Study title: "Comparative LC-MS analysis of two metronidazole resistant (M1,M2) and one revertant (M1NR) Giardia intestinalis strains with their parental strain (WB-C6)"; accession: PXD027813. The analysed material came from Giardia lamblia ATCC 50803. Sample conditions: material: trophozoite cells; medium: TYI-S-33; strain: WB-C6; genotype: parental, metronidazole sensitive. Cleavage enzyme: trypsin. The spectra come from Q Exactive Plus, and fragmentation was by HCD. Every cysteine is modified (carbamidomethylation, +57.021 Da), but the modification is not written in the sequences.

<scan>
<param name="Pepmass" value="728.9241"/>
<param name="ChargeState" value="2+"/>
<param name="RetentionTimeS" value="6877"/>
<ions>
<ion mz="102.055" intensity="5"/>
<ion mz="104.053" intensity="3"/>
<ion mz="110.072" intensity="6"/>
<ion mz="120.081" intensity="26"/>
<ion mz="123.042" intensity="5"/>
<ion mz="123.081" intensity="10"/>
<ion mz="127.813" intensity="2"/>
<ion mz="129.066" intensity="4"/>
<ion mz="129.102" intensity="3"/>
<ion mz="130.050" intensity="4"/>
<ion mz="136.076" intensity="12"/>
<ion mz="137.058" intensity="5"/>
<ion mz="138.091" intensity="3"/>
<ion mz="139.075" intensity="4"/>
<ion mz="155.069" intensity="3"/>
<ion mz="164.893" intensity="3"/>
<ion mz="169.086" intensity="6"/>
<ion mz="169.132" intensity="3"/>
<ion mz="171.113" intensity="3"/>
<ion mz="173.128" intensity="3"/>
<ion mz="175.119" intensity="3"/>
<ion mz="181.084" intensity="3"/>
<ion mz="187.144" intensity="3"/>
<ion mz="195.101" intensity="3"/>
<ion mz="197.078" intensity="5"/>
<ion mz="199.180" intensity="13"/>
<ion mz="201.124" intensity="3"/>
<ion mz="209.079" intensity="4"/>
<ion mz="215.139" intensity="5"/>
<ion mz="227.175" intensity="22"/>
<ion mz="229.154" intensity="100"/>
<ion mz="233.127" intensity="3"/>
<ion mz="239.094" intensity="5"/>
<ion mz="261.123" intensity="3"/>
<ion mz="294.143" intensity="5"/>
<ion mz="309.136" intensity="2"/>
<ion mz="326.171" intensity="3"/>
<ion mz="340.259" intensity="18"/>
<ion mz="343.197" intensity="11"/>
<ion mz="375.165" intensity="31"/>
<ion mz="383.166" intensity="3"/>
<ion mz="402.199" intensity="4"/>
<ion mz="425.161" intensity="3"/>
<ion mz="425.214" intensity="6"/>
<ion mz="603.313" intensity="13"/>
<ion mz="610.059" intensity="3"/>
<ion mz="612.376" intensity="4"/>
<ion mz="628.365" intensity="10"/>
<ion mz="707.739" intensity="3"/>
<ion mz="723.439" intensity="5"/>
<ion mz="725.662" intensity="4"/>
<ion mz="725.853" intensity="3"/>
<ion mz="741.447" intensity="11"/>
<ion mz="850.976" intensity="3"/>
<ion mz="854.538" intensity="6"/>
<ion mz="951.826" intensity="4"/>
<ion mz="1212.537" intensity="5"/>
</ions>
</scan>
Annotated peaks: [(229.15, "y2"), (343.20, "y3"), (603.31, "y5"), (227.18, "b2"), (340.26, "b3"), (741.45, "b8"), (854.54, "b9"), (326.17, "y3-NH3"), (723.44, "b8-H2O"), (199.18, "a2"), (171.11, "internal GL"), (173.13, "internal LS-CO"), (201.12, "internal LS"), (233.13, "internal PY-CO"), (261.12, "internal PY"), (375.17, "internal PYN"), (136.08, "Imm-Y")]
Best candidate: ILLLSGSGLPYNPL, 90%
Error: -0.0 ppm | Matched intensity: 58% | Protein: Vacuolar ATP synthase subunit B (GL50803_0012216, A8BPV3) | Species: Giardia intestinalis